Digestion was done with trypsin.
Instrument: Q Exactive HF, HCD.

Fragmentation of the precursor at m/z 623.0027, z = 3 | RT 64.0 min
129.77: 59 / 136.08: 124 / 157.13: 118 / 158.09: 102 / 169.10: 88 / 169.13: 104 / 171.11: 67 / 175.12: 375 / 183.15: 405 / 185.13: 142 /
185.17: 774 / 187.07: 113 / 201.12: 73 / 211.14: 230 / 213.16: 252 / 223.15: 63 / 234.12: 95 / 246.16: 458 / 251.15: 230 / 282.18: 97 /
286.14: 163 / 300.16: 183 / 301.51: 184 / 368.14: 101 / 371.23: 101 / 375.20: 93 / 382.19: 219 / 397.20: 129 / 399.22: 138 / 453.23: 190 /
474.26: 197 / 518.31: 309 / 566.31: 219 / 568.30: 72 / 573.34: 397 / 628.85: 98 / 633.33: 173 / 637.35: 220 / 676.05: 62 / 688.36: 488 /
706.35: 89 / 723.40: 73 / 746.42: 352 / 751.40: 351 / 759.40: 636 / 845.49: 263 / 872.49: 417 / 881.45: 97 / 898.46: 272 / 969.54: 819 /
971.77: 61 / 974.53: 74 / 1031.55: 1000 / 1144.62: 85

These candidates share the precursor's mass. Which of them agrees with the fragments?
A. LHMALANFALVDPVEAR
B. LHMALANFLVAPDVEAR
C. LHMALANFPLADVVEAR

C, i.e. LHMALANFPLADVVEAR. b and y ions matched in the spectrum: 12 for A, 12 for B and 16 for C.

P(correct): 99%
Explained peaks: 157.13 int. AL-CO, 158.09 y1-NH3, 175.12 y1, 183.15 int. PL-CO, 185.13 int. AL, 187.07 int. AD, 211.14 int. PL, 223.15 a2, 246.16 y2, 251.15 b2, 282.18 int. PLA, 286.14 int. ADV, 300.16 int. LAD, 375.20 y3, 382.19 b3, 453.23 b4, 474.26 y4, 566.31 b5, 573.34 y5, 637.35 b6, 688.36 y6, 723.40 a7, 751.40 b7, 759.40 y7, 872.49 y8, 898.46 b8, 969.54 y9
Probable co-eluting peptide: VLGEVLDVMLR, charge 2, m/z 622.36; its peaks: 213.16 b2, 399.22 b4, 518.31 y4, 633.33 y5, 746.42 y6, 845.49 y7, 1031.55 y9